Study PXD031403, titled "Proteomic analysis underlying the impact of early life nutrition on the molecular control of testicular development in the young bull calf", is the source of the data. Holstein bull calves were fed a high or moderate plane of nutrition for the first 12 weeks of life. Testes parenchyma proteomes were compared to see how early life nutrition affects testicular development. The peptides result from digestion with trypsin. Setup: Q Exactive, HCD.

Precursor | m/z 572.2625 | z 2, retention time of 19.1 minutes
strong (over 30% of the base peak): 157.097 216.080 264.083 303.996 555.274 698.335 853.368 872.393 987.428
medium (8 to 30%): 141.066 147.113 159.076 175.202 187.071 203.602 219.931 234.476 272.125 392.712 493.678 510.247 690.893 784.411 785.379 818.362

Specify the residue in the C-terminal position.
K = lysine.

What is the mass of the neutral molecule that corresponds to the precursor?
First m/z − 1.00728, then × 2: 1142.510 Da.

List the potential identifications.
GVDSSGETTYK
Chance of being right: 99%
Could also be: none in contention

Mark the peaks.
147.113 is y1; 157.097 is b2; 272.125 is b3; 698.335 is y6; 872.393 is y8; 987.428 is y9

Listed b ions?
b2 and b3.

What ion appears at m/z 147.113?
Assignment for m/z 147.113: y1, i.e. the last residue (K), charge 1+.